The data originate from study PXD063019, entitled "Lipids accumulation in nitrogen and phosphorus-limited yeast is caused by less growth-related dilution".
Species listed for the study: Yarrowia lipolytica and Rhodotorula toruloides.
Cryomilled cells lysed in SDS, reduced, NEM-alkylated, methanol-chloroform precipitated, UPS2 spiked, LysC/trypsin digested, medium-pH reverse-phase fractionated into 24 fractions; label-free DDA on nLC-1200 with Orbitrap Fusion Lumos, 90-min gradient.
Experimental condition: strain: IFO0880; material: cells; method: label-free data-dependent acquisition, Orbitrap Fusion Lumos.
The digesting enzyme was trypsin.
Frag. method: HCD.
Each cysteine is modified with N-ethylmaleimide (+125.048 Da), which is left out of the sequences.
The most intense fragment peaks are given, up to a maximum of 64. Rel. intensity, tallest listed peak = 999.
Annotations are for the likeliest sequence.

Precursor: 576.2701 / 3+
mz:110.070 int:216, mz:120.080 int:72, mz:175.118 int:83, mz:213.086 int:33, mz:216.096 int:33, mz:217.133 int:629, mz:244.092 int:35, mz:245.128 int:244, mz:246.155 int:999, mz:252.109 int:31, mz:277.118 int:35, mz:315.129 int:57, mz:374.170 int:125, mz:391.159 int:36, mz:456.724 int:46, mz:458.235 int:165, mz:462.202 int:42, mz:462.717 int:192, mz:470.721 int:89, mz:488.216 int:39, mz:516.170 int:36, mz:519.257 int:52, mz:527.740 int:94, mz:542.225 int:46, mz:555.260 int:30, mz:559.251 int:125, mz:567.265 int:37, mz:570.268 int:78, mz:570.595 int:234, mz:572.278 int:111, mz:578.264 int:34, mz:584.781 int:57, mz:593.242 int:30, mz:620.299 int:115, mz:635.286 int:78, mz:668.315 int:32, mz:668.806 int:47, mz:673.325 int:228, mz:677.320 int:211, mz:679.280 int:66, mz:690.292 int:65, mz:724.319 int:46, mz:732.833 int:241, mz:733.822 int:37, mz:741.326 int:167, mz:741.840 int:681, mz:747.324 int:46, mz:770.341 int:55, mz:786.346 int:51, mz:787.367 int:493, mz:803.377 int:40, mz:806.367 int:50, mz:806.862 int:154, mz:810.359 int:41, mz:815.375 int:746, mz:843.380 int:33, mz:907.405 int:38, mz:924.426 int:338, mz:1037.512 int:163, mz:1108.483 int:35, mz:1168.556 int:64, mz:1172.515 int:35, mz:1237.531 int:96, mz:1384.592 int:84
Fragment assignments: y1+ +R = 175.118; y2+ +A = 246.155; y4+ +PD = 458.235; y5+ +N = 572.278; y6+ +T = 673.325; y7+ +N = 787.367; y8+ +H = 924.426; y8++ = 462.717; y9+ +L = 1037.512; y9++ = 519.257; y10+ +M = 1168.556; y10++ = 584.781; y11++ +A = 620.299; y12++ +N = 677.320; y13++ +E = 741.840; y14++ +F = 815.375; b2+ +PF = 245.128; b3+ +E = 374.170; b4+ +N = 488.216; b5+ +A = 559.251; b6+ +M = 690.292; b7+ +L = 803.377; b8++ +H = 470.721; b9++ +N = 527.740; b10++ +T = 578.264; b11++ +N = 635.286; b13++ +PD = 741.326; y7-NH3+ = 770.341; y8-NH3+ = 907.405; y12-H2O++ = 668.315; y12-NH3++ = 668.806; y13-H2O++ = 732.833; y14-H2O++ = 806.367; y14-NH3++ = 806.862; b5-NH3+ = 542.225; b7-NH3+ = 786.346; b8-NH3++ = 462.202; a2+ = 217.133; parent-H2O+++ = 570.268; parent-NH3+++ = 570.595; PD internal = 213.086; NT internal = 216.096; EN internal = 244.092; HN internal = 252.109; FE internal = 277.118; ENA internal = 315.129; FEN internal = 391.159; immonium H = 110.070; immonium F = 120.080
Proposed peptide: PFENAMLHNTNPDAR 0.99
Modifications: none; Mass error: -0.5 ppm; Matched intensity: 92%; Bond coverage: 13 of 14; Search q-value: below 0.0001; Residues the ladder does not order: P12-D13